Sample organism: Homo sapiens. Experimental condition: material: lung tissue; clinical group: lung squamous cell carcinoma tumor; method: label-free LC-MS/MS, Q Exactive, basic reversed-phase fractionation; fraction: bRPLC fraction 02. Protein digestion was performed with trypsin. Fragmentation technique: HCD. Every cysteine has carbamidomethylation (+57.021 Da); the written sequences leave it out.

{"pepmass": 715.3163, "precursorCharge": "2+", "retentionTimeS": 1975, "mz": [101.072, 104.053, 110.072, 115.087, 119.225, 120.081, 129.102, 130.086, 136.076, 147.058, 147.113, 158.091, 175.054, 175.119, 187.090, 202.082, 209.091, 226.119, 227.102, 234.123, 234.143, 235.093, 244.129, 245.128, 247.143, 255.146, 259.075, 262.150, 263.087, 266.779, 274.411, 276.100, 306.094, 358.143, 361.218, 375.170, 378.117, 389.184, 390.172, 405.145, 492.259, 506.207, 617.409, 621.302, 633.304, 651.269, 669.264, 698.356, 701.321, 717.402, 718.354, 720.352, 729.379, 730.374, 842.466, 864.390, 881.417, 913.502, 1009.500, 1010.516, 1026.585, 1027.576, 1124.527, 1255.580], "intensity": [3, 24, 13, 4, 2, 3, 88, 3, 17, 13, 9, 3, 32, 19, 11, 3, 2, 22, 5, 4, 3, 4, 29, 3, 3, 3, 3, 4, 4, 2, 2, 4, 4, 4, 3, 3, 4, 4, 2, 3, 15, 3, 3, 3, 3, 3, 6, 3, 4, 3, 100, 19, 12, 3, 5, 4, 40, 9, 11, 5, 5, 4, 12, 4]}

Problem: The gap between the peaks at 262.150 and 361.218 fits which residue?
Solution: The gap comes to 99.068. The residue that fits is valine (V), residue mass 99.068.

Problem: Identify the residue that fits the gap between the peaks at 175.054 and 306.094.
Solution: Here the gap is 131.040, a match for methionine (M) with its residue mass of 131.040.

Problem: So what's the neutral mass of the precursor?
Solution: In daltons, 1428.618, from (m/z − 1.00728) × 2.

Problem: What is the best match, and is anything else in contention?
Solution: {"[+43.0058]-MMDKYPEMVSR": 0.99}

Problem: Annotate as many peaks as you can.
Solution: 175.119 [y1] | 262.150 [y2] | 361.218 [y3] | 492.259 [y4] | 621.302 [y5] | 718.354 [y6] | 881.417 [y7] | 1255.580 [y10] | 175.054 [b1] | 306.094 [b2] | 158.091 [y1-NH3] | 701.321 [y6-NH3] | 864.390 [y7-NH3] | 147.058 [a1] | 209.091 [int(PE-H2O)] | 227.102 [int(PE)] | 244.129 [int(DK)] | 358.143 [int(PEM)] | 375.170 [int(MDK)] | 104.053 [Imm-M] | 136.076 [Imm-Y]